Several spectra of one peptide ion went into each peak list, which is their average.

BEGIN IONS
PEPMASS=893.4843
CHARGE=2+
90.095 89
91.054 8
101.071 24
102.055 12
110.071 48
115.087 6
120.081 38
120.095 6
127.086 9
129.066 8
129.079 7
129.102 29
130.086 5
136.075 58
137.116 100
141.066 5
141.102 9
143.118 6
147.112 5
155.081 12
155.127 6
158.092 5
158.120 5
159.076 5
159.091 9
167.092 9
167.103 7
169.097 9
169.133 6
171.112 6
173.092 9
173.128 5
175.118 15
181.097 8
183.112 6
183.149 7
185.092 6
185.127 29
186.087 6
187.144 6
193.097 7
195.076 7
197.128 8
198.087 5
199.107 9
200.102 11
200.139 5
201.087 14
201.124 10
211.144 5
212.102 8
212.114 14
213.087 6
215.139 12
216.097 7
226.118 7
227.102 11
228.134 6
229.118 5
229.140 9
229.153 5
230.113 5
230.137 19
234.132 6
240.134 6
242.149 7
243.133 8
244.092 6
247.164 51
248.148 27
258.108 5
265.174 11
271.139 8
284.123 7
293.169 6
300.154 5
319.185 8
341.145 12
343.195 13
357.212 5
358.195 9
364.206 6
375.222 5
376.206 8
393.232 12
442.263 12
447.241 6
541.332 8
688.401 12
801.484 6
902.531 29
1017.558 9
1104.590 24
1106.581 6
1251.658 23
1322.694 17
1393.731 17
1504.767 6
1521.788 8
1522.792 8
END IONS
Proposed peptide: QK[+8.0142]QAAFSDTIFVVGTR[+10.0083]
Confidence: 99%
Bond coverage: 13 of 15
From protein: Glutamate/aspartate import solute-binding protein (gltI, P37902)
Residues: 121-136
Order not fixed by the main ion series: Q1-K2, G14-T15
Explained peaks: a1 at 101.07; F immonium at 120.08; y1 at 185.13; b2-H2O at 247.16; b2-NH3 at 248.15; b2 at 265.17; internal QAA at 271.14; y3 at 343.20; internal VVGT at 357.21; b3-H2O at 375.22; b3-NH3 at 376.21; b3 at 393.23; y4 at 442.26; b4-NH3 at 447.24; y5 at 541.33; y6 at 688.40; y7 at 801.48; y8 at 902.53; y9 at 1017.56; y10 at 1104.59; y11 at 1251.66; y12 at 1322.69; y13 at 1393.73; y14-NH3 at 1504.77; y14 at 1521.79; y14 isotope at 1522.79

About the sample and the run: The sample derives from Escherichia coli. Peptide fragmentation: HCD.